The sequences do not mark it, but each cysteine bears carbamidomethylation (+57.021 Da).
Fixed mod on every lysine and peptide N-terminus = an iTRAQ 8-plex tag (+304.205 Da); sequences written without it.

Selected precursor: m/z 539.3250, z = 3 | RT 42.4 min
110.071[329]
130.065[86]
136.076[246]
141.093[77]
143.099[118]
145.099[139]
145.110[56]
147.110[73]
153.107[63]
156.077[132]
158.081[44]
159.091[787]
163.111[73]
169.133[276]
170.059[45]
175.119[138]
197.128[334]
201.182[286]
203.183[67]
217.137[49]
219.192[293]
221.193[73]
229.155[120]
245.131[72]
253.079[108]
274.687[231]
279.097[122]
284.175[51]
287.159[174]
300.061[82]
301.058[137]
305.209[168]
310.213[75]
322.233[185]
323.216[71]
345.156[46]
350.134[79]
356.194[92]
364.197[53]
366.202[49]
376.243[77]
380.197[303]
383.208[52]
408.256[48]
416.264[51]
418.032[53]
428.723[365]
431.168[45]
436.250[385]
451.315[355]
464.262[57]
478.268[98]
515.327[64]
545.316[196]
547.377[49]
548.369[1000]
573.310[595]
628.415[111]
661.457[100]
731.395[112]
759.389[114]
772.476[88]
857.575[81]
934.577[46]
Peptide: MHWPVLPK
Reliability: 99%
Competing matches: n/a
Chemical formula: C63[13C]14H122N18[15N]2O15S
Precursor error: +0.1 ppm
Bonds covered: 7 of 7
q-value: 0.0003
Source protein: NADH dehydrogenase (C7M84_021352, A0A423U8Q2)
Location: 153-160
Protein's organism: Penaeus vannamei
What each peak is:
110.07 → H immonium
159.09 → W immonium
169.13 → int PV-CO
197.13 → int PV
274.69 → y2²⁺
287.16 → b2²⁺
305.21 → whole tag
310.21 → int PVL
380.20 → b3²⁺
383.21 → int WPV
408.26 → a1
428.72 → b4²⁺
436.25 → b1
451.32 → y1
545.32 → a2
548.37 → y2
573.31 → b2
661.46 → y3
731.40 → a3
759.39 → b3
857.58 → y5

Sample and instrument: This sample is of Penaeus vannamei origin. Conditions of this sample: material: hepatopancreas; treatment: white spot syndrome virus infection; time: 12 h post infection. Digested with trypsin. The experiment used Q Exactive HF as its mass spectrometer.